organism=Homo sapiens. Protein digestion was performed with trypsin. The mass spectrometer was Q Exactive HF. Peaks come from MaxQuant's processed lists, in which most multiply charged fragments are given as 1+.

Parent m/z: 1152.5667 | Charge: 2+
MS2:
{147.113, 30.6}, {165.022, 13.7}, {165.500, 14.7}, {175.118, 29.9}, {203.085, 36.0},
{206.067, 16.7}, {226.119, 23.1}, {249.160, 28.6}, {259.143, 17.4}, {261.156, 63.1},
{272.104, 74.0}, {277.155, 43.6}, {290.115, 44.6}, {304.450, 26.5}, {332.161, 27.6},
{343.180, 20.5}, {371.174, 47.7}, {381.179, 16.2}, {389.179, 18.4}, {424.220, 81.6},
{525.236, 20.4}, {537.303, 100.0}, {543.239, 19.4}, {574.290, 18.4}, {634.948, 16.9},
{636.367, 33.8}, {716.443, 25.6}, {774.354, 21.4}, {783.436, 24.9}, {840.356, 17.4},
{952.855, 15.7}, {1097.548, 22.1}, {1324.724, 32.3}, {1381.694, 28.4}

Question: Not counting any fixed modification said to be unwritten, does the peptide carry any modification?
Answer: No, nothing to report.

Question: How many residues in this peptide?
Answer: Residue count: 20.

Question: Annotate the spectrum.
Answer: {"147.113": "y1 +K", "261.156": "y2 +N", "424.220": "y3 +Y", "537.303": "y4 +L", "636.367": "y5 +V", "783.436": "y6 +F", "1097.548": "y9 +ENA", "1381.694": "y12 +GNL", "203.085": "b2 +MA", "290.115": "b3 +S", "389.179": "b4 +V", "272.104": "b3-18", "371.174": "b4-18", "249.160": "YL-28 internal", "277.155": "YL internal"}

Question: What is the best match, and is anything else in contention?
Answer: MASVYLEEGNLENAFVLYNK, 0.99

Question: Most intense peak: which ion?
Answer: m/z: 537.303 | Ion: y4 | Description: the last 4 residues (LYNK), charge 1+

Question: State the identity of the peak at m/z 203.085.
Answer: The m/z 203.085 peak is b2, meaning the first 2 residues (MA), charge 1+.